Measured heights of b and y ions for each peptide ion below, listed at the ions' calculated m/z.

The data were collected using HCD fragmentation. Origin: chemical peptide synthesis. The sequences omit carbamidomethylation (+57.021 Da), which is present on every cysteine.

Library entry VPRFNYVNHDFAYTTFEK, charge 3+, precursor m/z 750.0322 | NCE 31
-----
147.113   34.5 <y1>
197.128   1.4 <b2>
276.155   22.9 <y2>
307.674   1.6 <b5 2+>
353.230   5.3 <b3>
389.206   5.1 <b6 2+>
423.224   22.7 <y3>
500.298   1.2 <b4>
524.271   17.2 <y4>
564.291   17.4 <b9 2+>
614.341   11.1 <b5>
621.804   100.0 <b10 2+>
625.319   18.9 <y5>
629.791   23.0 <y10 2+>
686.812   17.1 <y11 2+>
695.339   39.6 <b11 2+>
730.857   69.7 <b12 2+>
777.404   36.7 <b6>
788.383   20.5 <y6>
812.389   32.6 <b13 2+>
859.420   24.0 <y7>
862.913   8.4 <b14 2+>
876.473   33.6 <b7>
913.436   6.3 <b15 2+>
986.971   1.8 <b16 2+>
990.516   70.3 <b8>
1006.488   38.0 <y8>
1051.492   4.9 <b17 2+>
1121.515   32.3 <y9>
1127.574   5.0 <b9>
1242.601   5.4 <b10>
1258.574   7.6 <y10>
1372.617   6.5 <y11>
-----

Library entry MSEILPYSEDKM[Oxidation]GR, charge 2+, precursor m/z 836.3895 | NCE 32
-----
175.119   1.2 <y1>
219.080   9.7 <b2>
232.140   1.9 <y2>
348.122   59.2 <b3>
379.176   1.6 <y3>
419.690   0.9 <y7 2+>
461.206   34.5 <b4>
501.221   2.7 <y8 2+>
507.271   10.1 <y4>
549.748   29.3 <y9 2+>
574.291   7.5 <b5>
606.290   10.3 <y10 2+>
622.298   3.7 <y5>
662.832   1.2 <y11 2+>
727.353   1.0 <y12 2+>
751.340   2.4 <y6>
770.869   2.0 <y13 2+>
838.372   8.8 <y7>
1001.436   7.4 <y8>
1098.488   100.0 <y9>
1211.573   13.8 <y10>
1324.657   2.5 <y11>
1453.699   0.8 <y12>
-----

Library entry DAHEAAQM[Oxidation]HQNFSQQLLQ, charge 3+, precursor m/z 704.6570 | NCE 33
-----
147.076   100.0 <y1>
260.160   37.9 <y2>
324.130   26.6 <b3>
453.173   16.9 <b4>
524.210   16.8 <b5>
568.233   6.4 <b10 2+>
595.247   10.5 <b6>
625.254   19.8 <b11 2+>
698.789   21.4 <b12 2+>
723.306   7.2 <b7>
742.305   12.7 <b13 2+>
806.334   17.6 <b14 2+>
870.363   22.1 <b15 2+>
1007.400   5.4 <b9>
-----